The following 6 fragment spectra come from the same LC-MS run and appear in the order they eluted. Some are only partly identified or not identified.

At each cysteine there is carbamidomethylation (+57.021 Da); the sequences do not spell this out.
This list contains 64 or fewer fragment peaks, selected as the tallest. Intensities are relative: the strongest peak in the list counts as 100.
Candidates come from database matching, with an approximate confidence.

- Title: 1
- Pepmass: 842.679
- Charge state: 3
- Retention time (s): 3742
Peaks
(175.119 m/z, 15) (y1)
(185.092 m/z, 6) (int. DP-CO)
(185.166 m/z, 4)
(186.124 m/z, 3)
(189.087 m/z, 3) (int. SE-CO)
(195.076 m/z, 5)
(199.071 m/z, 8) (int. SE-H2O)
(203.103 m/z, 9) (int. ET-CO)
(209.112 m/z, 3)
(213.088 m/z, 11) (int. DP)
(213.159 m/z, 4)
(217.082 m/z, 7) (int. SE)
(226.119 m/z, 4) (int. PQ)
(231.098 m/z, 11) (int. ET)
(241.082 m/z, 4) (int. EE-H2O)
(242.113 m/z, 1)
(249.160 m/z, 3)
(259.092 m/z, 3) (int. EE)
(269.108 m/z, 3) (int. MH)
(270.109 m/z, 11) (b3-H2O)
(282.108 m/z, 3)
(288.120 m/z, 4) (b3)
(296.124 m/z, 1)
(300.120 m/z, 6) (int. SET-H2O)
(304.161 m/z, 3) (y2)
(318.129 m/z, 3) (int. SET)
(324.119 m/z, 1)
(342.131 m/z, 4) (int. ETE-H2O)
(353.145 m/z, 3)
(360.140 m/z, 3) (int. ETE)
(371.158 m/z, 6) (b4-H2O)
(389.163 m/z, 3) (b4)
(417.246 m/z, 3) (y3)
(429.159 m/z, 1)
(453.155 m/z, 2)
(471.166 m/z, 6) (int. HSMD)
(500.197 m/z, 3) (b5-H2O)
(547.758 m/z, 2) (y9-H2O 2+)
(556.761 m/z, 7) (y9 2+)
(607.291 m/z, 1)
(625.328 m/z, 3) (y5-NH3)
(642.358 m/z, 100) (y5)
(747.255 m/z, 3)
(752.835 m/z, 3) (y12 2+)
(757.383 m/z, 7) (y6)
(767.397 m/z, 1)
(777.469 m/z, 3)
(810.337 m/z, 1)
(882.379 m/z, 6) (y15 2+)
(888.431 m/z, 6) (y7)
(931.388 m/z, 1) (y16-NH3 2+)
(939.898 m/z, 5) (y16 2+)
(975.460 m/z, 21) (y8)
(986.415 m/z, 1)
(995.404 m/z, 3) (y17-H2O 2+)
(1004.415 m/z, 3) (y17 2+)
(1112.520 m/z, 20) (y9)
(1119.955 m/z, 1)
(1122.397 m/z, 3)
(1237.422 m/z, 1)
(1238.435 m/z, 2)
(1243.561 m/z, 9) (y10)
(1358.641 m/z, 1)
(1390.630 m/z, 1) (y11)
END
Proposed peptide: ASETEEN[Deamidated]GSDNFMHSMDPQLER selected as M+1
Confidence: good
Species: Felis catus | Measured neutral mass: 2525.015 Da (M+1 peak)

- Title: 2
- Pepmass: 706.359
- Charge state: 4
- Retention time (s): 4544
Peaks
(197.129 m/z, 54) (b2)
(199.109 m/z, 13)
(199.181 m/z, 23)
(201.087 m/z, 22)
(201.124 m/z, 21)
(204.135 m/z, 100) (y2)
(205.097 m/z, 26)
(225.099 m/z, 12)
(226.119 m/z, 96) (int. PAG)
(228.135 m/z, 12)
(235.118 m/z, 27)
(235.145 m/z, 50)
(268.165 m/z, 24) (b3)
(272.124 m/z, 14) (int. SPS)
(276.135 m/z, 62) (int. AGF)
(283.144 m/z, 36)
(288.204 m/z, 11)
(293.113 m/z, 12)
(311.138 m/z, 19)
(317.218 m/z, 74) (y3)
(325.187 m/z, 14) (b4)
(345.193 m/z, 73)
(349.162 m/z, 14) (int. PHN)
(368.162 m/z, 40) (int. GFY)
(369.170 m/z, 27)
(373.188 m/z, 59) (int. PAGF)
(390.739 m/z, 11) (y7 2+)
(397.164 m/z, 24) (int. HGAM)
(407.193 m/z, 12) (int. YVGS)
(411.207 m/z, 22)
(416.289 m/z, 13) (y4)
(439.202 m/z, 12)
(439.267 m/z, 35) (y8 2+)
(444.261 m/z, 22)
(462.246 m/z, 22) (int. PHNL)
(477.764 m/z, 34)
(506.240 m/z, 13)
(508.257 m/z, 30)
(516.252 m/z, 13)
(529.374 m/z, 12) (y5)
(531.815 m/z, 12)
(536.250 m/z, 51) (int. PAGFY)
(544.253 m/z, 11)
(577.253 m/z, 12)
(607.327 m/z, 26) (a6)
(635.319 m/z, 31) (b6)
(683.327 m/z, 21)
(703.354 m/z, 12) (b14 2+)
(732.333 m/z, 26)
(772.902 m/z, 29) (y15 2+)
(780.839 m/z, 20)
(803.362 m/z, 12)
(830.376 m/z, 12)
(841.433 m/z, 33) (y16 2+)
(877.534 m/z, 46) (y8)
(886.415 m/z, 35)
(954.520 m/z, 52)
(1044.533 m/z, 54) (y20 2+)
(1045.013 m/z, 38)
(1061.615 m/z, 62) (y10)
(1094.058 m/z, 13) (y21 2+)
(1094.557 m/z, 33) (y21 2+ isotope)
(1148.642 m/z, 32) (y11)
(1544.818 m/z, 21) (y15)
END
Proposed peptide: VPAGFYVGSYVHGAMHSPSPHNLVLGK selected as M+1
Confidence: firm
Species: Felis catus | Measured neutral mass: 2821.407 Da (M+1 peak)

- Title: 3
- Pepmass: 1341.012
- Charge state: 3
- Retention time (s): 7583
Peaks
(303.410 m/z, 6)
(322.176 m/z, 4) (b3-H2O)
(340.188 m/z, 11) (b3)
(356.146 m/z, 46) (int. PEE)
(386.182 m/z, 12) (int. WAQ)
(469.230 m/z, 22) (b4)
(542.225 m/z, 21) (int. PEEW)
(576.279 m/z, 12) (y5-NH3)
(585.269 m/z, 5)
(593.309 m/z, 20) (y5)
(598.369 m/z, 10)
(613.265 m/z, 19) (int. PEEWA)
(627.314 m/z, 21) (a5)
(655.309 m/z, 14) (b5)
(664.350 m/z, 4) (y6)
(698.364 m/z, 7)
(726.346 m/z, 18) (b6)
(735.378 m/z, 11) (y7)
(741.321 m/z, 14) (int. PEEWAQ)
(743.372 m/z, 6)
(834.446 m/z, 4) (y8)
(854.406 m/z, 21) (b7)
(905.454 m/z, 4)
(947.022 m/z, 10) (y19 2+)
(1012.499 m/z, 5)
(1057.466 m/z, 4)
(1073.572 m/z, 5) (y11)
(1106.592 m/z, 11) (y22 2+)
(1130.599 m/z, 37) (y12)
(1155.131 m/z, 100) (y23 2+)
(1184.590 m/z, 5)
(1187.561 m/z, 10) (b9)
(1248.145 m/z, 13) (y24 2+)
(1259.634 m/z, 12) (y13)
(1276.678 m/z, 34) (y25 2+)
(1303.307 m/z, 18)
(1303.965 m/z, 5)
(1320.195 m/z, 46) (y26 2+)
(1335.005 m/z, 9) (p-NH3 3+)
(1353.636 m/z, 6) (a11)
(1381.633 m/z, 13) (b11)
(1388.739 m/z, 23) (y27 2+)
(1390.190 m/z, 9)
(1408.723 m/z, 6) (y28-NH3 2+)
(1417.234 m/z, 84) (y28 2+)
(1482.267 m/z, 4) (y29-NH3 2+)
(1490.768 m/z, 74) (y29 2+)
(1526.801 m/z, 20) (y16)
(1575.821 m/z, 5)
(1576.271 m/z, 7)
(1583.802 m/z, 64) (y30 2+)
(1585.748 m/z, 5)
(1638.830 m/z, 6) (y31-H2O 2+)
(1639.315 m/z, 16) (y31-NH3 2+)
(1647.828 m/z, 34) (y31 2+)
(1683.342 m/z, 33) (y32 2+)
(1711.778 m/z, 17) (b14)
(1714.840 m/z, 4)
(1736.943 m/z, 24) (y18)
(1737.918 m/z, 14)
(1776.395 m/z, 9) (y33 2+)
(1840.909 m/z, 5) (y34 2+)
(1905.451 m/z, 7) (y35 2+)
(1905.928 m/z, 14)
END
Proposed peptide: LPEEWAQWFGHSGWPGYVRPLPAVEGPAAVAAPAYSR selected as M+1
Confidence: firm
Measured neutral mass: 4020.014 Da (M+1 peak)

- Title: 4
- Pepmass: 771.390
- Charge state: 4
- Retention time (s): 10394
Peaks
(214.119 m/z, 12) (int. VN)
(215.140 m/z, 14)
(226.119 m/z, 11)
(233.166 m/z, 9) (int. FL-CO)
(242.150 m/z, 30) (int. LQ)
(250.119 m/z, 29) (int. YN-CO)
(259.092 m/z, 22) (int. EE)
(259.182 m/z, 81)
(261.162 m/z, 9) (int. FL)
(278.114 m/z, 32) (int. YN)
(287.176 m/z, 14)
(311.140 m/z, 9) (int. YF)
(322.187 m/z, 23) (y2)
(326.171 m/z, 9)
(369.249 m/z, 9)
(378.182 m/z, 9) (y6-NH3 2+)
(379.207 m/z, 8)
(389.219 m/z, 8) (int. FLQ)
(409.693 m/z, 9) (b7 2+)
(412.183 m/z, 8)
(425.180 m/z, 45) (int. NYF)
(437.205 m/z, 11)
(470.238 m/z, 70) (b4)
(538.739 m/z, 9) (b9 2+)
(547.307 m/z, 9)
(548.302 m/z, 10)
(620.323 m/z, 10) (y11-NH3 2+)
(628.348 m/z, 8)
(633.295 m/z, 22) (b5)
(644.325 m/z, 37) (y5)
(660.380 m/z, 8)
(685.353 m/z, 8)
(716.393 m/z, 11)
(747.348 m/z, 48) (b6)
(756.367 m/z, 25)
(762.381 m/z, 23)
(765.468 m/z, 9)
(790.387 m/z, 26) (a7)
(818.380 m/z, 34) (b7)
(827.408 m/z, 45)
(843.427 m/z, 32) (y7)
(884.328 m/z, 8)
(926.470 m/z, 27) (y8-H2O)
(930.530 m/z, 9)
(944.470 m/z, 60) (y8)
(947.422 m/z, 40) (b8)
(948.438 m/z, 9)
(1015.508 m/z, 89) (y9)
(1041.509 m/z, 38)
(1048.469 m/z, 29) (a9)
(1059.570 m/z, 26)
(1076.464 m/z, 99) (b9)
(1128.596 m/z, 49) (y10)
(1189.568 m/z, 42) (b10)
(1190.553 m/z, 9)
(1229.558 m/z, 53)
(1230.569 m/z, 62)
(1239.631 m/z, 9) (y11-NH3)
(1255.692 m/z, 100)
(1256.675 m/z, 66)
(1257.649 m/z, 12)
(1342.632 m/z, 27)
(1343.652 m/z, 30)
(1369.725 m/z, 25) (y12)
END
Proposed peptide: RSPEYNAEELVNYFLQLATAQGQHFR selected as M+1
Confidence: good
Close rivals: RSPEYNAEELVN[Deamidated]YFLQLATAQGQHFR (speculative)
Species: Felis catus | Measured neutral mass: 3081.531 Da (M+1 peak)

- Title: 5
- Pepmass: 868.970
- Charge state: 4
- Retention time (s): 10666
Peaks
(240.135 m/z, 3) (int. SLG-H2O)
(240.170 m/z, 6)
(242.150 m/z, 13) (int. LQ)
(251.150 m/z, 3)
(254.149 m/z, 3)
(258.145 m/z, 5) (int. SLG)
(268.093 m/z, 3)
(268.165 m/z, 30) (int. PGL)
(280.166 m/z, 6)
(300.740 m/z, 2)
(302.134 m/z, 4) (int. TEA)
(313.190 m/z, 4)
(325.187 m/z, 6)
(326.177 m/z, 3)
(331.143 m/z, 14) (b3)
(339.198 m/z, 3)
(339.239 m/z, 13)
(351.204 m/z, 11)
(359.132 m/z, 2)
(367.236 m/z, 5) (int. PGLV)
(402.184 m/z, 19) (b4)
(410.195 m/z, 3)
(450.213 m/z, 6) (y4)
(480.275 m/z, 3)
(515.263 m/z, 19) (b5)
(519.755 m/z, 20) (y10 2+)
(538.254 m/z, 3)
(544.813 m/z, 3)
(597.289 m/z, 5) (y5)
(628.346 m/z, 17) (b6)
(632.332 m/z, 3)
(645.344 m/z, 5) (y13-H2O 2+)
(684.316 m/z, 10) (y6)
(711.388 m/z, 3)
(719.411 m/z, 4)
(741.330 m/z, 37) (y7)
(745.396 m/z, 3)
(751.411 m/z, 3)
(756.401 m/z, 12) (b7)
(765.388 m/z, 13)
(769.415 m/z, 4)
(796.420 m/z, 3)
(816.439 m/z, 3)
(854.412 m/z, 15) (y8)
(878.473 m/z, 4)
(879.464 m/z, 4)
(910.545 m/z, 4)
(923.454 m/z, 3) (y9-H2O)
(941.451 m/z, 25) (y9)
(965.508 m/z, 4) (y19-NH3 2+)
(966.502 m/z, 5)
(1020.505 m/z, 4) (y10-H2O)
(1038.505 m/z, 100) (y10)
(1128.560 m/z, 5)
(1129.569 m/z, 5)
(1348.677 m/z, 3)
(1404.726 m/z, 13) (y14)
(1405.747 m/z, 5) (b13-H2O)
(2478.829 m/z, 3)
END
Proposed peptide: AMQALLQIQQGLQTLQTEAPGLVPSLGSFGMSR selected as M+2
Confidence: fair
Measured neutral mass: 3471.851 Da (M+2 peak)

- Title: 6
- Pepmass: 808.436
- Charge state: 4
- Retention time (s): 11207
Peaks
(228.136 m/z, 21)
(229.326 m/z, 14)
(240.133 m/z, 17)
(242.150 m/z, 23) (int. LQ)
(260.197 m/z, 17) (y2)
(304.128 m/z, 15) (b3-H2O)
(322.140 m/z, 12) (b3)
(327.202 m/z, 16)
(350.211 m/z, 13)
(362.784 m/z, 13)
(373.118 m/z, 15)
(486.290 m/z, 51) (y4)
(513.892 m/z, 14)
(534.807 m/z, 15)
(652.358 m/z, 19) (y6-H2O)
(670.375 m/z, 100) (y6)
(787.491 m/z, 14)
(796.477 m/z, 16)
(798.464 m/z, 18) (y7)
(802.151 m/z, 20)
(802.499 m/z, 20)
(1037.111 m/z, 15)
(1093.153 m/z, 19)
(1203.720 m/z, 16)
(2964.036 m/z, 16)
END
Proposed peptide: YGTECTLGYLDLLEHVLVILQKPSPELK selected as M+2
Confidence: speculative
Close rivals: YGTECTLGYLDLLEHVLVILQ[Deamidated]KPSPELK selected as M+1 (speculative)
Measured neutral mass: 3229.715 Da (M+2 peak)

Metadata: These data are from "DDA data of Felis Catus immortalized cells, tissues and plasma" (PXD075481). Taxon: Felis catus. Experimental condition: material: brain tissue; health: healthy. The sample was digested using trypsin. Mass spectrometer: Q Exactive HF. Fragmentation method: HCD.